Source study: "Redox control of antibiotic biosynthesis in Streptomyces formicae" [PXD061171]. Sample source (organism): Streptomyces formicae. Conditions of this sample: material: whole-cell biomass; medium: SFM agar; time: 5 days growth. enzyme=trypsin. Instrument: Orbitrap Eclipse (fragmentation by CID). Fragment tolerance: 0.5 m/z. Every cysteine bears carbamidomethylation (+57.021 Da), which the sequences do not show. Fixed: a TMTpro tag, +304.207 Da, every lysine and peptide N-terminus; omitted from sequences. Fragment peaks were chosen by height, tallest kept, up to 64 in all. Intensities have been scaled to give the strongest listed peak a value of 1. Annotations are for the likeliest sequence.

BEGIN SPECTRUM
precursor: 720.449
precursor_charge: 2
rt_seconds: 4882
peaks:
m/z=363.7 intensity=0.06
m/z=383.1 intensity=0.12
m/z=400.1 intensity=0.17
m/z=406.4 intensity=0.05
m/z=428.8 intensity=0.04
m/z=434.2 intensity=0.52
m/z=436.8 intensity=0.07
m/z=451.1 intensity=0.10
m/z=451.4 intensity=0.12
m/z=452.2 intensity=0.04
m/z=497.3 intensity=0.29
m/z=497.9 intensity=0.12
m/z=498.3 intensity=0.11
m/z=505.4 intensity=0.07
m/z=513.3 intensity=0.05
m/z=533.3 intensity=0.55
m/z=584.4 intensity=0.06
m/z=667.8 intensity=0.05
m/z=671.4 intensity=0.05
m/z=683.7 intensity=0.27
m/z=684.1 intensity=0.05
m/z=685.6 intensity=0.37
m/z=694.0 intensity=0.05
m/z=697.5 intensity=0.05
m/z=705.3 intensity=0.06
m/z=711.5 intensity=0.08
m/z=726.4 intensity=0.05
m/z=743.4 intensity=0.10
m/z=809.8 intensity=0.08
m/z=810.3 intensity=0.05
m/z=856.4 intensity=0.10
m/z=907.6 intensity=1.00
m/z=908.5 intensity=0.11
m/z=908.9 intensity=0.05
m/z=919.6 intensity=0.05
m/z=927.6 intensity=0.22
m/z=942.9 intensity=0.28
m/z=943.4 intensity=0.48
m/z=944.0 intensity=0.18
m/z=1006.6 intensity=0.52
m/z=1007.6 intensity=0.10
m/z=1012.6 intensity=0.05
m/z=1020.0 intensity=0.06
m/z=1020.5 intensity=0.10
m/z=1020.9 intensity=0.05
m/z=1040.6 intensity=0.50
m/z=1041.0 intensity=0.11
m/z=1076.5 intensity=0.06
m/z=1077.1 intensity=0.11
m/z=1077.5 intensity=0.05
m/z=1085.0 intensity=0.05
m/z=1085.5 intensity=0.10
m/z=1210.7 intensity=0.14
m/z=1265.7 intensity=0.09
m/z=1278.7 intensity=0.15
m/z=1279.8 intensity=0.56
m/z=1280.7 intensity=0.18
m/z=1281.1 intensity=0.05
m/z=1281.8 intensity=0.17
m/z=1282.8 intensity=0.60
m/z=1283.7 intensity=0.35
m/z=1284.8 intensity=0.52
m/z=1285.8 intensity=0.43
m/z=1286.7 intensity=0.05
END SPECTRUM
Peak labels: 400.1 y3 +PQR; 513.3 y4 +I; 584.4 y5 +A; 697.5 y6 +L; 907.6 y8 +PL; 1006.6 y9 +V; 434.2 b1 +E; 533.3 b2 +V; 743.4 b4 +PL; 856.4 b5 +L; 927.6 b6 +A; 1040.6 b7 +I; 1265.7 b9 +PQ; 383.1 y3-NH3; 726.4 b4-NH3; 505.4 a2; 1012.6 a7; 711.5 precursor-H2O++; 908.5 y8 isotope; 1007.6 y9 isotope
Peptide matches:
  EVPLLAIPQR 0.99
Formula: C60[13C]7H115N15[15N]2O17; Calculated mass: 1438.8832 Da; Matched intensity: 39%; Bonds covered: 7 of 9; Observed mass: 1438.883 Da